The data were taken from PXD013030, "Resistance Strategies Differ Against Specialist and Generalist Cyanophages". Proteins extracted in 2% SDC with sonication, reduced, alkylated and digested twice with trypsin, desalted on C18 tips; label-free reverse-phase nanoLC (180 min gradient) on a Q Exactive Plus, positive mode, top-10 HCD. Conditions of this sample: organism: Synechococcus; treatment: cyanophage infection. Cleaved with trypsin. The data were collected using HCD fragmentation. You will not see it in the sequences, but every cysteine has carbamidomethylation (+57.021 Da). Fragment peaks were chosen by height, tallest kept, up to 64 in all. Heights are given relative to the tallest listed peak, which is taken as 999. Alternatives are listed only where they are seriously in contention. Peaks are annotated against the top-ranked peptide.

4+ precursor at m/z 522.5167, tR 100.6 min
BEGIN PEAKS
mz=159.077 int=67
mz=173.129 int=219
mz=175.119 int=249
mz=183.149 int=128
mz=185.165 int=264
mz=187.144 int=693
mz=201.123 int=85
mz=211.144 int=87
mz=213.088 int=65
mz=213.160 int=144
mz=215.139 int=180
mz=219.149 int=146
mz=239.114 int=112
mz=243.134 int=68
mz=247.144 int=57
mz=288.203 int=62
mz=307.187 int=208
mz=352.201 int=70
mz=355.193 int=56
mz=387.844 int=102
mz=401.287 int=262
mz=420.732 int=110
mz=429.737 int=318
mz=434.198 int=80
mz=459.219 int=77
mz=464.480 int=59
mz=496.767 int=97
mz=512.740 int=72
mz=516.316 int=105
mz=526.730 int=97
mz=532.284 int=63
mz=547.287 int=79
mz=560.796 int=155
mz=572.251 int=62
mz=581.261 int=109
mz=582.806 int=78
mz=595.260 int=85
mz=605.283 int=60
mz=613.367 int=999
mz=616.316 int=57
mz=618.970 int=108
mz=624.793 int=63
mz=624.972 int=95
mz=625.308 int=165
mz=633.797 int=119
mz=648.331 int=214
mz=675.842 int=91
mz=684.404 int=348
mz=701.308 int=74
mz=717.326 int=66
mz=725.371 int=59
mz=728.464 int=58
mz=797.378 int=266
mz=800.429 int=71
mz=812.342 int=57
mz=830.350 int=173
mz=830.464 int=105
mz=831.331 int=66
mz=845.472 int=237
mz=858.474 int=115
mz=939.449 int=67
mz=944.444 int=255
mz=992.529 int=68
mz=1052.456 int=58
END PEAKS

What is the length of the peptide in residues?
The peptide has 20 residues.

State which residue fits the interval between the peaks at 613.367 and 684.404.
Gap 71.037: alanine (A), residue mass 71.037.

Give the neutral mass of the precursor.
Taking the proton mass 1.00728 off the m/z and then multiplying by 4 gives 2086.038 Da.

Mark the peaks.
- y1, 175.12
- y2, 288.20
- y3, 401.29
- y4, 516.32
- y5, 613.37
- y5^2+, 307.19
- y6, 684.40
- y10, 992.53
- y10^2+, 496.77
- y11^2+, 532.28
- y11^3+, 355.19
- y12^2+, 560.80
- y14^2+, 675.84
- y18^3+, 624.97
- b2, 215.14
- b3, 352.20
- b12^2+, 605.28
- b13^2+, 633.80
- y13-18^2+, 616.32
- b13-18^2+, 624.79
- a2, 187.14
- int(PD), 213.09
- int(HT), 239.11
- y18^3+ isotope, 625.31

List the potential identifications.
1) TIHTFHTEGAGGGHAPDIIR | very strong

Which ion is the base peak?
m/z 613.367 is identified as y5, representing the last 5 residues (PDIIR), charge 1+.

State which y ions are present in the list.
y1, y2, y3, y4, y5, y6, y10, y11, y12, y14 and y18.

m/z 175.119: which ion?
The ion y1 accounts for m/z 175.119: the last residue (R), charge 1+.

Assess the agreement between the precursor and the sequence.
The deviation from the calculated m/z of 522.5159 is +1.6 ppm.